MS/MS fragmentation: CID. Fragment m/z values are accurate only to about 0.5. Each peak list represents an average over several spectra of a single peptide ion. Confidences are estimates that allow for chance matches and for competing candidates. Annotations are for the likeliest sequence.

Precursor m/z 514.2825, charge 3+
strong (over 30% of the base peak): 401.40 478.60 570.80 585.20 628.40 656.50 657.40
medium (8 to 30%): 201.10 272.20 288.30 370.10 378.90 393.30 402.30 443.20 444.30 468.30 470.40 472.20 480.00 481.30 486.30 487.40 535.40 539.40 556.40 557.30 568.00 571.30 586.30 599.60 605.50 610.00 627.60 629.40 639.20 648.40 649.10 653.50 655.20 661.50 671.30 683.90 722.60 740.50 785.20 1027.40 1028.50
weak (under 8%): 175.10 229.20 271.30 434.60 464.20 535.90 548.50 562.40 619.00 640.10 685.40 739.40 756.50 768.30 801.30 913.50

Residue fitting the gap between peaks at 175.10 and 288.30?
The residue matching the gap of 113.20 is leucine or isoleucine (L/I), residue mass 113.08.

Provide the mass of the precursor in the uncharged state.
Taking the proton mass 1.00728 off the m/z and then multiplying by 3 gives 1539.826 Da.

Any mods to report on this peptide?
No modification to report.

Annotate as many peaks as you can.
175.10 (y1 +R) | 288.30 (y2 +L) | 401.40 (y3 +I) | 628.40 (y5 +NL) | 756.50 (y6 +Q) | 378.90 (y6^2) | 443.20 (y7^2 +E) | 478.60 (y8^2 +A) | 535.40 (y9^2 +L) | 229.20 (b2 +DL) | 472.20 (b4 +NE) | 585.20 (b5 +L) | 785.20 (b7 +AE) | 393.30 (b7^2) | 913.50 (b8 +Q) | 1027.40 (b9 +N) | 570.80 (b10^2 +L) | 627.60 (b11^2 +I) | 683.90 (b12^2 +L) | 271.30 (y2-17) | 739.40 (y6-17) | 768.30 (b7-17) | 557.30 (a5) | 201.10 (a2 or y3^2) | 656.50 (b6 or y11^2) | 402.30 (y3 M+1) | 586.30 (b5 M+1) | 629.40 (y5 M+1) | 1028.50 (b9 M+1)

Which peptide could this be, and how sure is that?
DLNELAEQNLILR
Conf.: almost certain, 99%

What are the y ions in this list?
y1, y2, y3, y5, y6, y7, y8 and y9.

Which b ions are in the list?
b2, b4, b5, b7, b8, b9, b10, b11 and b12.

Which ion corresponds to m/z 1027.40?
Assignment for m/z 1027.40: b9, i.e. the first 9 residues (DLNELAEQN), charge 1+.

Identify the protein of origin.
Glycerol-3-phosphate regulon repressor (glpR, P0ACL0), residues 39 to 51.